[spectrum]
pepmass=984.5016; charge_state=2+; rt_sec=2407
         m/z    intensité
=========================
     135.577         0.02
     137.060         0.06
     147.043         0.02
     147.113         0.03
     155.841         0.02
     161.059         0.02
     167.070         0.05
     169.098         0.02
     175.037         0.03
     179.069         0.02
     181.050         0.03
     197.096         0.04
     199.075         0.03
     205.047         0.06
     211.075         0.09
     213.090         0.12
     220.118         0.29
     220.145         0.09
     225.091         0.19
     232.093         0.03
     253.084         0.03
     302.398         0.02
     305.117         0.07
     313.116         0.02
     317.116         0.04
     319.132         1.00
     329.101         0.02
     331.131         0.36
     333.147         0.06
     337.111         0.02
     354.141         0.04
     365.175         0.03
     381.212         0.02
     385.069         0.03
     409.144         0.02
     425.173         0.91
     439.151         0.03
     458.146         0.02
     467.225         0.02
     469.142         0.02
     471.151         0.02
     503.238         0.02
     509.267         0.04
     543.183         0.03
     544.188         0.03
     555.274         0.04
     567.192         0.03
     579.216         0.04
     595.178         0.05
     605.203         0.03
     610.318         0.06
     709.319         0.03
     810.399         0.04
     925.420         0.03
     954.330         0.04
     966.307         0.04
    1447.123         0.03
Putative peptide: SGSLSAVINTLDAETQSFK
Conf.: 0.90
Could also be: none close
PTMs: none
Molecular formula: C84H138N22O32
Protein match: Midasin (MDN1, Q12019)
Protein's organism: Saccharomyces cerevisiae
Peaks accounted for: 147.113 [y1], 232.093 [b3], 381.212 [y3], 503.238 [b6], 509.267 [y4], 610.318 [y5], 810.399 [y7], 925.420 [y8]

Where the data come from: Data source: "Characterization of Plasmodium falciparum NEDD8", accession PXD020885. The material is from Saccharomyces cerevisiae. Peptides were generated by digestion with trypsin. How were the spectra acquired? On Q Exactive HF, using HCD.